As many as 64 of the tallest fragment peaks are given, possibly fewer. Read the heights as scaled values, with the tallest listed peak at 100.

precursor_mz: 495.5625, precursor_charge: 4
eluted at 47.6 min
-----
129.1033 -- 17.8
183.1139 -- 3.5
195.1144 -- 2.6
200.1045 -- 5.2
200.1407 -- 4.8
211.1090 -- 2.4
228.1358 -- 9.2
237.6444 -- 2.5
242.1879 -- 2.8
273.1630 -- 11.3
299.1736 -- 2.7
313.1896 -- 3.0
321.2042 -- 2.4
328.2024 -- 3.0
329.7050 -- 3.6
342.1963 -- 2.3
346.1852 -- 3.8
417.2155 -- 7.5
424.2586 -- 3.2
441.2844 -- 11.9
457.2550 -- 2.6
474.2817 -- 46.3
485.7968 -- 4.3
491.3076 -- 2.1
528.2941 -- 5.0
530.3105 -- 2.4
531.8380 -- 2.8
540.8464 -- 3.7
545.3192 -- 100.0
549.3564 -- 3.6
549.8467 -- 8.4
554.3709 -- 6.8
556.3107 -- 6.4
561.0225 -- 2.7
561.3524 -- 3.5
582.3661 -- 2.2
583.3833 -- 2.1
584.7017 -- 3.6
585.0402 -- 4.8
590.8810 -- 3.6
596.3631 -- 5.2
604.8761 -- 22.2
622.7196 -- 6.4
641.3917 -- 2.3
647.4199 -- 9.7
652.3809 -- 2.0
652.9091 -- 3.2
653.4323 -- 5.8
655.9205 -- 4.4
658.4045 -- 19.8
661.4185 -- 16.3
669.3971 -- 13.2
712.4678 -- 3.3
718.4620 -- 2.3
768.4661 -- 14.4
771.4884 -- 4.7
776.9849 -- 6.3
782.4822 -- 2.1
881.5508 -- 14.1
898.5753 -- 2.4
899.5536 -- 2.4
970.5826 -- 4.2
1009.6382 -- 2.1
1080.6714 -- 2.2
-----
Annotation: 474.2817 is y_5, 237.6444 is y_5²⁺, 545.3192 is y_6 +A, 273.1630 is y_6²⁺, 658.4045 is y_7 +L, 329.7050 is y_7²⁺, 771.4884 is y_8 +I, 899.5536 is y_9 +Q, 970.5826 is y_10 +A, 485.7968 is y_10²⁺, 549.8467 is y_11²⁺ +K, 655.9205 is y_13²⁺ +VL, 712.4678 is y_14²⁺ +I, 776.9849 is y_15²⁺ +E, 561.0225 is y_16³⁺ +K, 584.7017 is y_17³⁺ +A, 622.7196 is y_18³⁺ +N, 228.1358 is b_2 +LN, 299.1736 is b_3 +A, 556.3107 is b_5 +KE, 669.3971 is b_6 +I, 768.4661 is b_7 +V, 881.5508 is b_8 +L, 1009.6382 is b_9 +K, 540.8464 is b_10²⁺ +A, 604.8761 is b_11²⁺ +Q, 661.4185 is b_12²⁺ +I, 129.1033 is y_1-H2O, 457.2550 is y_5-NH3, 528.2941 is y_6-NH3, 211.1090 is b_2-NH3, 531.8380 is b_10-H2O²⁺, 596.3631 is b_11-NH3²⁺, 652.9091 is b_12-NH3²⁺, 200.1407 is a_2, 491.3076 is p-NH3⁴⁺, 200.1045 is internal AQ, 242.1879 is internal LK, 313.1896 is internal AQI, 328.2024 is internal KAQ, 441.2844 is internal LKAQ, 561.3524 is y_16³⁺ isotope, 585.0402 is y_17³⁺ isotope
Top hit: LNAKEIVLKAQILAGGRGK
Chance of being right: 99%
Next best: none
PTMs: none
Chemical formula: C88H159N27O24
Monoisotopic mass: 1978.2051 Da
Mass error: +8.0 ppm
Explained intensity: 85%
Cleavages seen: 14 of 18
Taxon: Homo sapiens
Precursor neutral mass: 1978.221 Da

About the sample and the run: organism=Homo sapiens. Protein cleavage by trypsin. Fragmentation was done with HCD.